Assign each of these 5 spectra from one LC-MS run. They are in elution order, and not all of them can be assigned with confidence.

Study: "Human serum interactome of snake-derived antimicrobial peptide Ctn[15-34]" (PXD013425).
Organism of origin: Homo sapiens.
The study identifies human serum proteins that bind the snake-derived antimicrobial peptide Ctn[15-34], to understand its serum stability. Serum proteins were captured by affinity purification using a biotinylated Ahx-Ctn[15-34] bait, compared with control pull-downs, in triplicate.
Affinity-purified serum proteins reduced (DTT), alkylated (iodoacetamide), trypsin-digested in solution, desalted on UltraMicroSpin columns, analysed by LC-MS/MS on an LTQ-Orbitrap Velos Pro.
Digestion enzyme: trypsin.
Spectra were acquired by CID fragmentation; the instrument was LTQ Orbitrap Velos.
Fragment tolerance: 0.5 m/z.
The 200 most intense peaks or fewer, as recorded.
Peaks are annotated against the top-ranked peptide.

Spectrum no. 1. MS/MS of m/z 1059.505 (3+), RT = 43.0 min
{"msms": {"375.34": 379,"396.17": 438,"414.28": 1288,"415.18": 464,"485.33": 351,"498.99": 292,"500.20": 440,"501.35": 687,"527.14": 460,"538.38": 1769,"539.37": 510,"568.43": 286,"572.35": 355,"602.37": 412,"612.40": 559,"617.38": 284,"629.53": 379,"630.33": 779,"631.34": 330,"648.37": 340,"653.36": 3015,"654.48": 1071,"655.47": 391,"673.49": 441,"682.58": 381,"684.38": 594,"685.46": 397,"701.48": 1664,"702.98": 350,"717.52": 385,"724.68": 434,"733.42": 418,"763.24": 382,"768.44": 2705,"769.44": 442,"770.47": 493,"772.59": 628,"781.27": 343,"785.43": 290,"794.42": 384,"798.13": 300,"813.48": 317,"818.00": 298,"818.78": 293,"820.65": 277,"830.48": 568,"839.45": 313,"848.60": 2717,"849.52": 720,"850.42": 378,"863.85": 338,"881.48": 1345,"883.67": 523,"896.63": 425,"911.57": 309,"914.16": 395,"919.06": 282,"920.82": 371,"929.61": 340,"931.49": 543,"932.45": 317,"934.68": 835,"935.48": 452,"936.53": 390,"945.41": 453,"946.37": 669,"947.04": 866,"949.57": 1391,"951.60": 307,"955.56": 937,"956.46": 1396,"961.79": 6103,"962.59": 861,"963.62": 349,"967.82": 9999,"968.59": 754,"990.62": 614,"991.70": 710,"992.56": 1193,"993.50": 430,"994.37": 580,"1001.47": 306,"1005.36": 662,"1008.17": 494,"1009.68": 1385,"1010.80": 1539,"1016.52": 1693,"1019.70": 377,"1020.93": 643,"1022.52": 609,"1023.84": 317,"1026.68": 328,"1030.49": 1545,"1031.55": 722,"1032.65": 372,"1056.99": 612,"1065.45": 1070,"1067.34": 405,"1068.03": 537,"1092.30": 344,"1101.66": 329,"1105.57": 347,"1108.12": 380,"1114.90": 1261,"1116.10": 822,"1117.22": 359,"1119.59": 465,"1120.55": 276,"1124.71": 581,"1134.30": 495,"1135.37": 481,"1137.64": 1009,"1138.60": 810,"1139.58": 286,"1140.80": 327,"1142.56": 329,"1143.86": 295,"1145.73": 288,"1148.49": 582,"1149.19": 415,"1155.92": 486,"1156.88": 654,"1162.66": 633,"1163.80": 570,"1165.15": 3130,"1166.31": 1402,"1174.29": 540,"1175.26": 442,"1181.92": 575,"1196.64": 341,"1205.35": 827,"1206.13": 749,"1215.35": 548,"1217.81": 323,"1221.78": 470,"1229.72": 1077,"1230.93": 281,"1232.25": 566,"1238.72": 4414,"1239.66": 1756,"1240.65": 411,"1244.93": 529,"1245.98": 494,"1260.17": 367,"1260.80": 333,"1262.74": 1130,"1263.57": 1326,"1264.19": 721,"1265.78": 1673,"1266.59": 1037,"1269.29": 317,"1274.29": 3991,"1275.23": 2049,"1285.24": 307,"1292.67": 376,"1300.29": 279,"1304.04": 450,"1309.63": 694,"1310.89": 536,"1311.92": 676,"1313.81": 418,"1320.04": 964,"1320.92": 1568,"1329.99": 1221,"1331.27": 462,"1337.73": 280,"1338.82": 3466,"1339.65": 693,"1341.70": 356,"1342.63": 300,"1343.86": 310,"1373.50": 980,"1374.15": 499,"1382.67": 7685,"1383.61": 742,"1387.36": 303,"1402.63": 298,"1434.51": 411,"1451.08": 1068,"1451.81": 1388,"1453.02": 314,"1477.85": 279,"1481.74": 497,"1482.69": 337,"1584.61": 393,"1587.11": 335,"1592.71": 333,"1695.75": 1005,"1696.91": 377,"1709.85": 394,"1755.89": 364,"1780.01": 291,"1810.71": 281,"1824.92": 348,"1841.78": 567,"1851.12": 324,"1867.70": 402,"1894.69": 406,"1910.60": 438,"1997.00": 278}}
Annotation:
967.82 y25^3+ or b25^3+
1238.72 y21^2+
1274.29 y22^2+
1338.82 y23^2+
1165.15 y20^2+
653.36 y5
848.60 y14^2+ or b7
768.44 y6
538.38 y4
1265.78 y10
701.48 b6
1030.49 b9-H2O
956.46 b17^2+
949.57 b8
1009.68 y8
881.48 y7
414.28 b3
1114.90 y19^2+
992.56 y8-NH3
1262.74 b22^2+
1229.72 y21-H2O^2+
654.48 y5 M+1
1065.45 y18^2+
1451.08 y25^2+ or b25^2+
1266.59 y10 M+1
1137.64 y9
1320.04 b23^2+
934.68 y16^2+
1205.35 b21^2+
1138.60 y9 M+1
630.33 b5
1031.55 b9-H2O M+1
1309.63 b11
501.35 b4
1162.66 b10
1163.80 b10 M+1
830.48 b7-H2O
612.40 b5-H2O
931.49 b8-H2O
539.37 y4 M+1
1481.74 b13
415.18 b3 M+1
769.44 y6 M+1
993.50 y8-NH3 M+1
375.34 y3
1482.69 b13 M+1
631.34 b5 M+1
932.45 b8-H2O M+1
ID: LYHSEAFTVNFGDTEEAKKQIN[Deamidated]DYVEK
Posterior probability: 0.98
Intensity explained: 44%; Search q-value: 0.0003; Taxon: Homo sapiens; Observed mass: 3175.493 Da; Order not shown by the fragments: L1-H3, G12-D13, T14-A17, V25-K27

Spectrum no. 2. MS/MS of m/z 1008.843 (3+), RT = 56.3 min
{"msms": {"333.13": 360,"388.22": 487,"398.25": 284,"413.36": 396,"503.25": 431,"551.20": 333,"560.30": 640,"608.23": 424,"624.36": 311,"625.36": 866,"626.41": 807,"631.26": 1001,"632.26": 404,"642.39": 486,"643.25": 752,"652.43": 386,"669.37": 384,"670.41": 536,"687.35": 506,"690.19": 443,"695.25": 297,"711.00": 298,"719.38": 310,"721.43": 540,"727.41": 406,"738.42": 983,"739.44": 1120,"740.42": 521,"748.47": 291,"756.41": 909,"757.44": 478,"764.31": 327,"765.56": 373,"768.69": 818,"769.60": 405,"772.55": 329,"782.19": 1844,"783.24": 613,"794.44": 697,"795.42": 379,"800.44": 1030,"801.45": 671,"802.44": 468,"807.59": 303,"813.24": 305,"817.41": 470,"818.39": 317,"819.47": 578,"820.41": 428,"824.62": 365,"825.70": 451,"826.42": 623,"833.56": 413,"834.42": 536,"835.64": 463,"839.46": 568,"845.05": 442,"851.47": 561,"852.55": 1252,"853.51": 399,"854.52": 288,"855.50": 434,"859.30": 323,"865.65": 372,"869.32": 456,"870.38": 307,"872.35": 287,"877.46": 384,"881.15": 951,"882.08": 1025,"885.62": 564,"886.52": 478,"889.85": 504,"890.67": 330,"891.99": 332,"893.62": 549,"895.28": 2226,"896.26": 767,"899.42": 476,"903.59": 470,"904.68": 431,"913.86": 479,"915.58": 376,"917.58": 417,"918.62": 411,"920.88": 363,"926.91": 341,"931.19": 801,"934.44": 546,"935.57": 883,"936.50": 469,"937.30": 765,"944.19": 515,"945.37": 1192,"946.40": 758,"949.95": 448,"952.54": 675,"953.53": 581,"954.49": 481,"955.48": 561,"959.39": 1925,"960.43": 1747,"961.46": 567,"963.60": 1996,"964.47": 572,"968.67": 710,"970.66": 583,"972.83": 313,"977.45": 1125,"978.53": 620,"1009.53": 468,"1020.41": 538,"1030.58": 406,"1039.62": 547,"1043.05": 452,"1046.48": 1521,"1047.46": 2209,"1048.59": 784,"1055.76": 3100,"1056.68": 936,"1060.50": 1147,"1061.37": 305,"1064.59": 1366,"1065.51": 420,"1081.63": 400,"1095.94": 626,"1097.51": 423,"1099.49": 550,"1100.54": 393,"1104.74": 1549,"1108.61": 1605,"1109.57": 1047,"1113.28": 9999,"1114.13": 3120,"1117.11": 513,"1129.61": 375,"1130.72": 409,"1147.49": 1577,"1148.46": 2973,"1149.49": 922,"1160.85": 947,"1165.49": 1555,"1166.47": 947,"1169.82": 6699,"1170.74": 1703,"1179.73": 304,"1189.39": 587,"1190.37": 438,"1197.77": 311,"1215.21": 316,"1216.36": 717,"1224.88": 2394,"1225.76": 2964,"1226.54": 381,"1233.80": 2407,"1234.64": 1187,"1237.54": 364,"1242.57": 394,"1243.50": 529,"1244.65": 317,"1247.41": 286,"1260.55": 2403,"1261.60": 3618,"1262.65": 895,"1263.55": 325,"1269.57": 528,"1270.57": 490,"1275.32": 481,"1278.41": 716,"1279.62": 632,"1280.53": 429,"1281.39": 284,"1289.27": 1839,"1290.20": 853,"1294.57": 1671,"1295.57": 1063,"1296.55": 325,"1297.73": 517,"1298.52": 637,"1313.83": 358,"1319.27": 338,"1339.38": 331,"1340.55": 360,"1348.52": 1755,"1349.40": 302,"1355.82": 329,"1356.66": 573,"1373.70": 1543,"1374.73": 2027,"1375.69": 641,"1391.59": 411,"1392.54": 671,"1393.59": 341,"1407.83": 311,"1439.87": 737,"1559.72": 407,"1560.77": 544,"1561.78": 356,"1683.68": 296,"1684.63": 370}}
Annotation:
1113.28 y20^2+
1169.82 y21^2+
1261.60 b23^2+
1055.76 y19^2+
1233.80 y22^2+
895.28 y8
1374.73 b12
963.60 y17^2+
959.39 b17^2+
1348.52 y24^2+
1294.57 y12
1108.61 y10
1295.57 y12 M+1
1109.57 y10 M+1
800.44 b7
631.26 y6
881.15 y16-H2O^2+
768.69 y14^2+
896.26 y8 M+1
794.44 y7
801.45 b7 M+1
560.30 y5
1099.49 b10
687.35 b6
388.22 y3
503.25 y4
632.26 y6 M+1
1100.54 b10 M+1
795.42 y7 M+1
915.58 b8
1237.54 y11
ID: SELTQQLN[Deamidated]ALFQDKLGEVNTYAGDLQK
Posterior probability: 0.55
Next best: SELTQQLNALFQDKLGEVN[Deamidated]TYAGDLQK - 0.30; SELTQQLNALFQ[Deamidated]DKLGEVNTYAGDLQK - 0.05
The site of the modification is ambiguous.
Taxon: Homo sapiens; Observed mass: 3023.507 Da

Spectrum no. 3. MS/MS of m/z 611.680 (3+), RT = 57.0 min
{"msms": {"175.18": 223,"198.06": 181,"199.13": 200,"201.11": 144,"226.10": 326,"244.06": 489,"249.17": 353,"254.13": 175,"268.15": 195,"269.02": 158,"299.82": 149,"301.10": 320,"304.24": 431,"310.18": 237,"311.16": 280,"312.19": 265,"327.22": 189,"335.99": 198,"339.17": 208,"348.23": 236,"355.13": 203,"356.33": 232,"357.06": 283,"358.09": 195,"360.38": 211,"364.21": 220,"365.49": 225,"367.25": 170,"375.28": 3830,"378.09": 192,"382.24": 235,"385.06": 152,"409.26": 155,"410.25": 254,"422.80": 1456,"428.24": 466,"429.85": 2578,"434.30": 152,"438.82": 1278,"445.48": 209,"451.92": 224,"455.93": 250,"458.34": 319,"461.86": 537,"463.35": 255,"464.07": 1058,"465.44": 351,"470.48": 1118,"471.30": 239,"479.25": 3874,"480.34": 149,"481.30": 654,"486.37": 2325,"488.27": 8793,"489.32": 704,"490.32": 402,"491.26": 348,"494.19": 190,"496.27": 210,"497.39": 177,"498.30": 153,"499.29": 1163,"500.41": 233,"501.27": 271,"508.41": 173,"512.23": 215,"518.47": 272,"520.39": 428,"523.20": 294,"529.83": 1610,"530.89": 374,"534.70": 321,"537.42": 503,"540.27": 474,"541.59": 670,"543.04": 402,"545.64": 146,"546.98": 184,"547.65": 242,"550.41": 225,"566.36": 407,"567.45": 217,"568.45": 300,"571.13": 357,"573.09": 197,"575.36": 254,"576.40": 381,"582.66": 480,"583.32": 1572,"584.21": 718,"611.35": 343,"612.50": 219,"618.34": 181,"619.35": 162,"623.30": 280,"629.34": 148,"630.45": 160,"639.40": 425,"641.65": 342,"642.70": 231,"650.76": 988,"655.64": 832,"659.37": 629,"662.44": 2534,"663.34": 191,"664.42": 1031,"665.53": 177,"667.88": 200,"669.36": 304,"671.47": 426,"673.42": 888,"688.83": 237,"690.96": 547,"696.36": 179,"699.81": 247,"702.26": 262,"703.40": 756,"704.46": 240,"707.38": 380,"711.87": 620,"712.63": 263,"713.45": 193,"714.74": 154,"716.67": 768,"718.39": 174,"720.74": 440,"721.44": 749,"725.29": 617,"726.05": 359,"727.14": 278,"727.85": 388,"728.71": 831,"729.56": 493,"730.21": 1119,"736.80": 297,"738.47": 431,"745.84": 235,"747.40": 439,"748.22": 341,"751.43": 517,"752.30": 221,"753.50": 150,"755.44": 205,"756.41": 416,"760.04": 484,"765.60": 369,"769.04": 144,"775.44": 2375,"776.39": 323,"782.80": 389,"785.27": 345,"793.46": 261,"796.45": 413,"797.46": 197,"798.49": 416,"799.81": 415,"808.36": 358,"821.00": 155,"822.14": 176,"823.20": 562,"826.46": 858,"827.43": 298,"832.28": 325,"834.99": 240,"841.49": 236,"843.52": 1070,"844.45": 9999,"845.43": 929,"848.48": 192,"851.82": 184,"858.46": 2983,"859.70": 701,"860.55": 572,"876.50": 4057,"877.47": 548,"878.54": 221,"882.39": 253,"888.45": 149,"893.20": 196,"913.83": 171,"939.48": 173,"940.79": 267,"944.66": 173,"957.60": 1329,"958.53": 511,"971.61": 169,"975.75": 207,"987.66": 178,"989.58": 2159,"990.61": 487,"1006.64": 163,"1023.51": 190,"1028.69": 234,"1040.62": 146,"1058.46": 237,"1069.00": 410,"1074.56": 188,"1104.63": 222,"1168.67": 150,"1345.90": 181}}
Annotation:
844.45 y7
488.27 y4
876.50 b7
479.25 y8^2+
375.28 y3
858.46 b7-H2O
429.85 b7-H2O^2+
662.44 b5
775.44 b6
486.37 b8-H2O^2+
989.58 b8
529.83 y9^2+
583.32 y5-H2O
422.80 y7^2+
957.60 y8
438.82 b7^2+
499.29 b4
730.21 b12^2+
470.48 y8-H2O^2+
664.42 b11-H2O^2+
845.43 y7 M+1
673.42 b11^2+
826.46 y7-H2O
584.21 y5-H2O M+1
489.32 y4 M+1
481.30 b4-H2O
877.47 b7 M+1
958.53 y8 M+1
990.61 b8 M+1
428.24 b3
304.24 y2
776.39 b6 M+1
500.41 b4 M+1
175.18 y1
1104.63 b9
663.34 b5 M+1
ID: KLWAYLTIN[Deamidated]QLLAER
Posterior probability: 0.90
Next best: KLWAYLTINQ[Deamidated]LLAER - 0.05
The site of the modification is ambiguous.
Intensity explained: 56%; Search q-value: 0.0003; Taxon: Homo sapiens; Observed mass: 1832.018 Da; Order not shown by the fragments: K1-W3, Q10-L11

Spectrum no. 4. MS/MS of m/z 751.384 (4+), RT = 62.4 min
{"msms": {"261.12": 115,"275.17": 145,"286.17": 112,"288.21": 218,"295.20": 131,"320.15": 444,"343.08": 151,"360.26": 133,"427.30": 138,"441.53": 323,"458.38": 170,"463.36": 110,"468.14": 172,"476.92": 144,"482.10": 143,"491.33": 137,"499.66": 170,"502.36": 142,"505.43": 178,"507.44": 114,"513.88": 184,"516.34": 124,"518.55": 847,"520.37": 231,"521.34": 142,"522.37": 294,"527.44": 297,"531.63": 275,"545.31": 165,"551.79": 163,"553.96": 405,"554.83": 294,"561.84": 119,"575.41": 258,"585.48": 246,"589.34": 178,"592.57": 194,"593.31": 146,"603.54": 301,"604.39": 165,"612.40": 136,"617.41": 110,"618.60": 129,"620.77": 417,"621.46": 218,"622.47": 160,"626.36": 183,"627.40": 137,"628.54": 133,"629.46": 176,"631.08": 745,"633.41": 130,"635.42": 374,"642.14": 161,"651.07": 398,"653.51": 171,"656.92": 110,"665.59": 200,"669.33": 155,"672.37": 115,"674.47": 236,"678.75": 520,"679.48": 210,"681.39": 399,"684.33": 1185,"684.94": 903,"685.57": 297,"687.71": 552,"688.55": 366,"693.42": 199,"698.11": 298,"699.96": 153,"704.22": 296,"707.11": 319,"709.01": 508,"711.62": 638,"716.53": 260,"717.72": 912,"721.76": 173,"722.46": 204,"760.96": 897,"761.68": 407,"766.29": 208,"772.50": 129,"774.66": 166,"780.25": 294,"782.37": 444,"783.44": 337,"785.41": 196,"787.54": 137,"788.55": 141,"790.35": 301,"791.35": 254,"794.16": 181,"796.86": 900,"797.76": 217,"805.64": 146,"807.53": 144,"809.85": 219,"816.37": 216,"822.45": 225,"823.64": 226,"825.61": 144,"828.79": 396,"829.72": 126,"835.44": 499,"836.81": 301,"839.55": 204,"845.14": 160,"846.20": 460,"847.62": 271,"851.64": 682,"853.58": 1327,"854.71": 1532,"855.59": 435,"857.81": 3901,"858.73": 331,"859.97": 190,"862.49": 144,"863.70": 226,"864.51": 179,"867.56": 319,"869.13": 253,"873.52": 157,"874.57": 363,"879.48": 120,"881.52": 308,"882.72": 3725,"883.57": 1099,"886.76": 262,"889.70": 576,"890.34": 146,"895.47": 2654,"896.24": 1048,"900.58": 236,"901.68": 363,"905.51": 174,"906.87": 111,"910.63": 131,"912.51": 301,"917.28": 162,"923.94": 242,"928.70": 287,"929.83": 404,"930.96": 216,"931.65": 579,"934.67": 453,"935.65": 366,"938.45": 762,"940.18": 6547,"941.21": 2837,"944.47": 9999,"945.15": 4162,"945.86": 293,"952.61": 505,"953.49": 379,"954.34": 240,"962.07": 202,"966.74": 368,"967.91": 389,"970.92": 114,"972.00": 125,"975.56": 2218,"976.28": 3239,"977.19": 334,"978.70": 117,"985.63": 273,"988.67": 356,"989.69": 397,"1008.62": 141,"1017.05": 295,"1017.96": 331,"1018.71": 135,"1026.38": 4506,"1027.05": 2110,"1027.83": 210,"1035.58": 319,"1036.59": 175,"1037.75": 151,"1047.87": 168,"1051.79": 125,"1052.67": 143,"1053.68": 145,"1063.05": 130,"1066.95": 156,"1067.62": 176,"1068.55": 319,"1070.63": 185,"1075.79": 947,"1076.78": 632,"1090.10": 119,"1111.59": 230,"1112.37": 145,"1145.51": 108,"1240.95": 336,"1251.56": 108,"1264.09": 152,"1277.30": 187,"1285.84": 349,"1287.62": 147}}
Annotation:
944.47 y26^3+
940.18 y17^2+
1026.38 y19^2+
857.81 y24^3+
882.72 y16^2+
895.47 y25^3+
975.56 y8 or y18^2+
853.58 b8
684.33 y19^3+
1075.79 y20^2+
717.72 y20^3+
796.86 y14^2+
760.96 y13^2+
952.61 b9
782.37 b7
320.15 b3
953.49 b9 M+1
635.42 b6
847.62 y7
520.37 b5
ID: TAFISDFAVTADGN[Deamidated]AFIGDIKDKVTAWK
Posterior probability: 0.75
Observed mass: 3001.507 Da

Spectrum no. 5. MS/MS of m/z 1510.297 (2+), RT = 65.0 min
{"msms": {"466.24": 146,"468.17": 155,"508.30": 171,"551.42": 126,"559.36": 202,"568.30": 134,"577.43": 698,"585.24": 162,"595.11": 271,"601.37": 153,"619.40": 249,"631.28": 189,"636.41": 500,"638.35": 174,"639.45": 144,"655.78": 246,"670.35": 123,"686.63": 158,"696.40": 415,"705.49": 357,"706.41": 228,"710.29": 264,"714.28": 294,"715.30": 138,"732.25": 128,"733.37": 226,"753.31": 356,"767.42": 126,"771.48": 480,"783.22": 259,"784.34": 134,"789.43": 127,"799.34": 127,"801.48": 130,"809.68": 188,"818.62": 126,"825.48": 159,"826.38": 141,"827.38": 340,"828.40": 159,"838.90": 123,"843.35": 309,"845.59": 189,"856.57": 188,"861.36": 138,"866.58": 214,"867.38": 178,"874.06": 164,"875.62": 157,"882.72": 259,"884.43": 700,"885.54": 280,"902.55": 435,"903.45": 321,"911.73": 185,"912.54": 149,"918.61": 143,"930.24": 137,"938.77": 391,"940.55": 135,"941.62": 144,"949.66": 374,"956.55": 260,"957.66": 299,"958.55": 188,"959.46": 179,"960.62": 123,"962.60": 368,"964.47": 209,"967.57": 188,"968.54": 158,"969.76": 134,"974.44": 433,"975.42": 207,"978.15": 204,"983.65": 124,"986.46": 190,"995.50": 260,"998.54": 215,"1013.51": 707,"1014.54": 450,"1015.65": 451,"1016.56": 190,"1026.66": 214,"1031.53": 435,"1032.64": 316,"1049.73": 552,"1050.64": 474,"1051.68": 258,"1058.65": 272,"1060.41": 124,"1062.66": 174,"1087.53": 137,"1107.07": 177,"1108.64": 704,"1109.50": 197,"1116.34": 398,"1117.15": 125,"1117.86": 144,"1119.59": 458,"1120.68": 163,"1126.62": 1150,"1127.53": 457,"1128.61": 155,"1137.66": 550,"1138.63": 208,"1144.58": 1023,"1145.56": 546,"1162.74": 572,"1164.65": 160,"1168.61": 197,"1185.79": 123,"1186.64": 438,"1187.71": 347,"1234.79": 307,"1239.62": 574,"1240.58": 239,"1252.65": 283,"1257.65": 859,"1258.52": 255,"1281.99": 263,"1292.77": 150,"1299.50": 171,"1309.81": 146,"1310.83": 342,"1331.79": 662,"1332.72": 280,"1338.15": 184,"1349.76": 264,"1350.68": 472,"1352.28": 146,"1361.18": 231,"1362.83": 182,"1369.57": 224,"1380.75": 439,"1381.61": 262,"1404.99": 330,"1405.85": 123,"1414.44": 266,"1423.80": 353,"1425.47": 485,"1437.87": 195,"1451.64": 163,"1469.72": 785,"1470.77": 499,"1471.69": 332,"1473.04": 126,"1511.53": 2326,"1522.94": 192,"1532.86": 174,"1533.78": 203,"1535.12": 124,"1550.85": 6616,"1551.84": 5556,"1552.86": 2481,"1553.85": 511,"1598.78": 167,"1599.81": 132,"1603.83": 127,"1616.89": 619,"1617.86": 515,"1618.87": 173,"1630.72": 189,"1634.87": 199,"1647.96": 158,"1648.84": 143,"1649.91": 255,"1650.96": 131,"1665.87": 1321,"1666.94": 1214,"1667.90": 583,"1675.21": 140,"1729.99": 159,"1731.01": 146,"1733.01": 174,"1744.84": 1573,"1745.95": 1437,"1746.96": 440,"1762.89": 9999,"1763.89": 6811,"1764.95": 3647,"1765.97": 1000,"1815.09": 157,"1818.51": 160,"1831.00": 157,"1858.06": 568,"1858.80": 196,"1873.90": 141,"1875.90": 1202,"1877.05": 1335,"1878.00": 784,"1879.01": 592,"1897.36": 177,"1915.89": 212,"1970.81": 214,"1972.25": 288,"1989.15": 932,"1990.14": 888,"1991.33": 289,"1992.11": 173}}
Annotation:
1762.89 y17
1763.89 y17 M+1
1550.85 y15
1551.84 y15 M+1
1744.84 y17-H2O
1745.95 y17-H2O M+1
1877.05 y18 M+1
1665.87 y16
1666.94 y16 M+1
1875.90 y18
1126.62 b11-H2O
1144.58 b11
1989.15 y19
1990.14 y19 M+1
1257.65 b12
1469.72 b14
1013.51 b10-H2O
884.43 b9-H2O
577.43 y5
1239.62 b12-H2O
1162.74 y11
1049.73 y10
1145.56 b11 M+1
1470.77 b14 M+1
1127.53 b11-H2O M+1
1014.54 b10-H2O M+1
1380.75 y13
902.55 b9
962.60 y9
705.49 y6
903.45 b9 M+1
885.54 b9-H2O M+1
1381.61 y13 M+1
1258.52 b12 M+1
1240.58 b12-H2O M+1
559.36 y5-H2O
ID: GIETGSEDLEILPN[Deamidated]GLAFISSGLKYPGIK
Posterior probability: 0.98
Intensity explained: 52%; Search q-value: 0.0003; Taxon: Homo sapiens; Observed mass: 3018.579 Da; Order not shown by the fragments: G1-L9, G15-L16, A17-F18, S21-L23, Y25-K29